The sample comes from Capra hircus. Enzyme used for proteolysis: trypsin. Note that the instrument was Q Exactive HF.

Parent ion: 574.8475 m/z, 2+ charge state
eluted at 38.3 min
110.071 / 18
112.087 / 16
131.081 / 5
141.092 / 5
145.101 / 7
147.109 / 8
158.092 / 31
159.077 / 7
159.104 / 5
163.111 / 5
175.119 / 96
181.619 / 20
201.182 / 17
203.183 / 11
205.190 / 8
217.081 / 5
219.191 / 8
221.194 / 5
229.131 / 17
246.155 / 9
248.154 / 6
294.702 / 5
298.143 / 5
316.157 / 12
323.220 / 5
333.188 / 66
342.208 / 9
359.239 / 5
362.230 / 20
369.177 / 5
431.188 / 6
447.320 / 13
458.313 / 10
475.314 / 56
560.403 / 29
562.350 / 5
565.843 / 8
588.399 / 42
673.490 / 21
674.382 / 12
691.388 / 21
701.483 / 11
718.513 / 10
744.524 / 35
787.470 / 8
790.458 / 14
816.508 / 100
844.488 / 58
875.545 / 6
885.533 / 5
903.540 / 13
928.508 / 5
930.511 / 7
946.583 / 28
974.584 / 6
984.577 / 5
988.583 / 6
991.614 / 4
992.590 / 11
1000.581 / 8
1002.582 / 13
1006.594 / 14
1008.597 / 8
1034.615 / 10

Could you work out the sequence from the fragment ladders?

A neutral mass of 1147.680 Da follows from the precursor at m/z 574.8475 with charge 2+.

y series from the C-terminal end, starting value H2O + H+ (19.018):
y1 175.119: +156.101 = R
y2 246.155: +71.036 = A
y3 359.239: +113.084 = L/I
y4 458.313: +99.074 = V
y6 674.382: +216.069 = a gap that fits D + T, or E + S (order open)
y7 787.470: +113.088 = L/I
Last y ion to MH+: 361.22 = G with the terminal +304.21

b series, read from the N-terminus, beginning at a proton (1.007):
b1 362.230: +361.223 = G with the terminal +304.21
b2 475.314: +113.084 = L/I
b3 562.350: +87.036 = S
b4 691.388: +129.038 = E
b5 790.458: +99.070 = V
b6 903.540: +113.082 = L/I
b7 974.584: +71.044 = A
MH+ - H2O - last b ion: 156.09 = R

(itraq8)-GISEVLAR is the matched peptide, and its calculated mass is 1147.687 Da. The masses do not tell L from I, so that choice is not read from the ladders.

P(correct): 0.99
Interpreted peaks: 175.119 = y1 | 475.314 = b2 | 158.092 = y1-NH3 | 946.583 = a7 | 691.388 = b4 | 362.230 = b1 | 229.131 = y2-NH3 | 112.087 = Imm-R-NH3 | 790.458 = b5 | 903.540 = b6 | 447.320 = a2 | 674.382 = y6 | 458.313 = y4 | 246.155 = y2 | 342.208 = y3-NH3 | 787.470 = y7 | 565.843 = parent-H2O++ | 974.584 = b7 | 875.545 = a6 | 885.533 = b6-H2O | 359.239 = y3 | 562.350 = b3